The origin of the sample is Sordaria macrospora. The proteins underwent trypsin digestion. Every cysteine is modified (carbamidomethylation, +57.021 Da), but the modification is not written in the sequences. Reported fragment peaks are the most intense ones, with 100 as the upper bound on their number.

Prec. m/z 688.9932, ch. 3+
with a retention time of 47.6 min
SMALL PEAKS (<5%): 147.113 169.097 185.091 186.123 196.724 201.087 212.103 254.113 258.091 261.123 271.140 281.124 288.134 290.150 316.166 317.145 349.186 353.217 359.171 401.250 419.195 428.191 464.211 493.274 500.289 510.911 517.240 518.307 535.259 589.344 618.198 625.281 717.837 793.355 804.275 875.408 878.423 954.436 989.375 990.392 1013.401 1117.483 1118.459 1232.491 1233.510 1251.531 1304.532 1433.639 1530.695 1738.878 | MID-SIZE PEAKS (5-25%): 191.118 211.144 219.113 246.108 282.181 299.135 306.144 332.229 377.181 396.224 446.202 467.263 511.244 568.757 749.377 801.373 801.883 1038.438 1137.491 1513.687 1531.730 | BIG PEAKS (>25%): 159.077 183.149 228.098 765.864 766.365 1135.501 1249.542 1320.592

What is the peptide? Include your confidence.
SASAFAPIANPCECAWGKK
Confidence: 99%
Other contenders: none in contention

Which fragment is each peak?
y1: 147.113
b2: 159.077
int. AP: 169.097
int. PI-CO: 183.149
int. GK: 186.123
int. AF-CO: 191.118
int. PI: 211.144
int. NP: 212.103
int. AF: 219.113
b3-H2O: 228.098
b3: 246.108
int. PC: 258.091
int. API: 282.181
int. SAF-H2O: 288.134
int. AFA: 290.150
b4-H2O: 299.135
int. SAF: 306.144
int. FAP: 316.166
b4: 317.145
y3: 332.229
int. APIA: 353.217
int. ASAF: 377.181
int. PIAN: 396.224
b5-H2O: 446.202
b5: 464.211
int. PIANP: 493.274
b6-H2O: 517.240
y4: 518.307
y5: 589.344
int. PCECA: 618.198
y10²⁺: 625.281
y6: 749.377
y13²⁺: 765.864
y13²⁺ iso1: 766.365
y14²⁺: 801.373
int. PCECAW: 804.275
y7: 878.423
y8: 1038.438
y9-H2O: 1117.483
y9-NH3: 1118.459
y9: 1135.501
y10: 1249.542
y11: 1320.592
y13-NH3: 1513.687
y13: 1530.695

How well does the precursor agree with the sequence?
Calculated m/z 688.9925 implies an error of +1.0 ppm.

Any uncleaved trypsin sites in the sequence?
Yes; the enzyme missed 1, after K18.

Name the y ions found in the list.
y1, y3, y4, y5, y6, y7, y8, y9, y10, y11, y13 and y14.